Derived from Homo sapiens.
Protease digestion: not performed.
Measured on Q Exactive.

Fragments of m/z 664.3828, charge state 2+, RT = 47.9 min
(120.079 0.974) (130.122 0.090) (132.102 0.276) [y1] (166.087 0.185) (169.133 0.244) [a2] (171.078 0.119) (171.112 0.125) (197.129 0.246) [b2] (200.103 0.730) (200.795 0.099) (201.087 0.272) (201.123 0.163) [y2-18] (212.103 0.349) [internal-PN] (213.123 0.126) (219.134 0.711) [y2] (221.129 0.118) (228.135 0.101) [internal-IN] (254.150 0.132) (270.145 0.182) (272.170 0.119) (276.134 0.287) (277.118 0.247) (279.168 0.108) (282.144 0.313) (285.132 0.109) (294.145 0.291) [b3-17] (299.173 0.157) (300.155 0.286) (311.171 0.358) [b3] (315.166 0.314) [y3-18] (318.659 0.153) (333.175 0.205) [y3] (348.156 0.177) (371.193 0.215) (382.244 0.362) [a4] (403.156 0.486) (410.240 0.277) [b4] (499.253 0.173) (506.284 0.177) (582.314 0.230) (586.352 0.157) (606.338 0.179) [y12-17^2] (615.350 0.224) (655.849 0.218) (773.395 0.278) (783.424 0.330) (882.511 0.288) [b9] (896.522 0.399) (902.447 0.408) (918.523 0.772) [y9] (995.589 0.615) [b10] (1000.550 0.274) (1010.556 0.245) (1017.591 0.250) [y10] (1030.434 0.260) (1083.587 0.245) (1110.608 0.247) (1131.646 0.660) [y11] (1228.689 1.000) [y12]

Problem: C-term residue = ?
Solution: L/I, that is, leucine or isoleucine.

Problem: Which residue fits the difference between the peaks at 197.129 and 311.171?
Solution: The spacing of 114.042 matches asparagine (N), whose residue mass is 114.043.

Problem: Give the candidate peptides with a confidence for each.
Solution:
1. VPNVGKSSLINSL, confident

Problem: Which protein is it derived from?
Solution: Mitochondrial ribosome-associated GTPase 1 (MTG1, Q9BT17), residues 151 to 163.

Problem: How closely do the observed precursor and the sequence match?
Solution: The m/z calculates to 664.3826, so the error is +0.2 ppm.

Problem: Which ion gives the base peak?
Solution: The m/z 1228.689 peak is y12, meaning the last 12 residues (PNVGKSSLINSL), charge 1+.

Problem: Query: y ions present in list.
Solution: y1, y2, y3, y9, y10, y11 and y12.